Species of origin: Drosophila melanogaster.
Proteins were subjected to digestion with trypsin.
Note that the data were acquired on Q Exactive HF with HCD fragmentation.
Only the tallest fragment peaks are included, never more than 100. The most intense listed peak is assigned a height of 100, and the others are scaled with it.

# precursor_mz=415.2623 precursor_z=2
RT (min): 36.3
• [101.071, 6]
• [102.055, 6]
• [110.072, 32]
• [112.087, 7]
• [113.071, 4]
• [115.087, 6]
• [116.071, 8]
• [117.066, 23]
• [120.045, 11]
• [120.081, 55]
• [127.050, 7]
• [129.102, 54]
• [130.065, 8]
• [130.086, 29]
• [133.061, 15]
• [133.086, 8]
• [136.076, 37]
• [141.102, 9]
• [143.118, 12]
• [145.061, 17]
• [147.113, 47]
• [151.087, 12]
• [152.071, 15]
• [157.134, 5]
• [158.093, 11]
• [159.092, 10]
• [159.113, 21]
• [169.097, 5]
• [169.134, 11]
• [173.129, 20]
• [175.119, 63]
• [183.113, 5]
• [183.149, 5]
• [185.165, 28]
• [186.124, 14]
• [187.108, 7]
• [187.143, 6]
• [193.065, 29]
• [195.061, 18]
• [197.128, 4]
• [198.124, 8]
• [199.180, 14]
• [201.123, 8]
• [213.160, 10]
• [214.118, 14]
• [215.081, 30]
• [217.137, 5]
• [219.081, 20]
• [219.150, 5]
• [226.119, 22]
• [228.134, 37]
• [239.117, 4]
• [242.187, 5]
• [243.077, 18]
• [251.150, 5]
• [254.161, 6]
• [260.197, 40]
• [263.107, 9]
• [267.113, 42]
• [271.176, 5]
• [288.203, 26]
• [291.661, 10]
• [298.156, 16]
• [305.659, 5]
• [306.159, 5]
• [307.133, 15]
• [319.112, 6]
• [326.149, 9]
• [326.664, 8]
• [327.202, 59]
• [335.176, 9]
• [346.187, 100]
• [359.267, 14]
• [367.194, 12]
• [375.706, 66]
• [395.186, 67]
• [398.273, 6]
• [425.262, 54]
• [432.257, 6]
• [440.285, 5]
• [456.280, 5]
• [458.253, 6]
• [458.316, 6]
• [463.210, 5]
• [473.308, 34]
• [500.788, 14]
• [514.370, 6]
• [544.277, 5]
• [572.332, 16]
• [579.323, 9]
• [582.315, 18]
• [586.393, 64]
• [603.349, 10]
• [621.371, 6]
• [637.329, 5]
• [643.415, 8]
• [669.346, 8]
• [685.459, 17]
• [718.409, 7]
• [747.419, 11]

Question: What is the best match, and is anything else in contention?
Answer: GSVINVLK
Confidence in the match: 0.99

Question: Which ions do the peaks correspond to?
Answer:
117.066 a2
127.050 b2-H2O
129.102 y1-H2O
130.086 y1-NH3
145.061 b2
147.113 y1
226.119 b3-H2O
242.187 y2-H2O
260.197 y2
359.267 y3
456.280 y4-NH3
473.308 y4
586.393 y5
685.459 y6

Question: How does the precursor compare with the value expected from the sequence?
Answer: The theoretical m/z is 415.2607, which gives an error of +3.8 ppm.

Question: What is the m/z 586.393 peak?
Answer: The peak at m/z 586.393 comes from y5, that is, the last 5 residues (INVLK), charge 1+.

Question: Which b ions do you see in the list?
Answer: b2.

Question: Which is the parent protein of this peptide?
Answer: RE26342p (CG5958, Q8SYZ8), residues 110 to 117; the same sequence is also encoded elsewhere (other genes: 1).